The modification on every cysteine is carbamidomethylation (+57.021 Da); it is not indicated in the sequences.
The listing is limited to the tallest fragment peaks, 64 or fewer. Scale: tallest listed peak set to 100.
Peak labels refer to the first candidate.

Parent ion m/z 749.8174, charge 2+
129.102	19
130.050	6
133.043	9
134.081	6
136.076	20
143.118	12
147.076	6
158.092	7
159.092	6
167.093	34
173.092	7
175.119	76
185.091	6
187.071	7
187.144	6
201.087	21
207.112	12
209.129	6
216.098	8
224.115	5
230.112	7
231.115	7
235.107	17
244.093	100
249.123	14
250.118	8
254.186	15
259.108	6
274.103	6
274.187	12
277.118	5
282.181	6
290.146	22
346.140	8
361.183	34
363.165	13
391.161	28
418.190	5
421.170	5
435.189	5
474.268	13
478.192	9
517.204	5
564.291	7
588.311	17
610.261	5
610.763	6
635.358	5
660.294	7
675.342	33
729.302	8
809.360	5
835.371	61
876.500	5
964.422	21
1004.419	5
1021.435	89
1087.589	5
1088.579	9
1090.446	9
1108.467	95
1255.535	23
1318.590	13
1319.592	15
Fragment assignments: b2+ 244.093 | y10+ 1108.467 | y9+ 1021.435 | y1+ 175.119 | y7+ 835.371 | y3+ 361.183 | y6+ 675.342 | b3+ 391.161 | y11+ 1255.535 | y2+ 290.146 | y8+ 964.422 | y5+ 588.311 | internal FS 235.107 | internal EF-CO 249.123 | y4+ 474.268 | a3+ 363.165 | internal FS-CO 207.112 | b4+ 478.192 | imm. C(cam) 133.043 | a2+ 216.098 | y1-NH3+ 158.092 | internal GE 187.071 | internal EF-H2O 259.108 | internal SGE 274.103 | internal EF 277.118 | b5-H2O+ 517.204 | y7++ 418.190 | internal EFSG 421.170
Candidate: [+43.0058]-AEFSGECSNLADR (90%)
PTMs: carbamylation on the N-terminus
Calculated mass: 1497.6154 Da
Mass error: +3.2 ppm
Bond coverage: 11 of 12
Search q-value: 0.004
Neutral mass: 1497.620 Da
Stretches of unproven order: A1-E2

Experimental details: Taxonomy: Homo sapiens. Sample details: material: lens fiber cells; extract: urea-insoluble fraction; lens region: outer nucleus. Proteins were proteolysed with trypsin. Acquisition details: instrument Q Exactive, fragmentation HCD.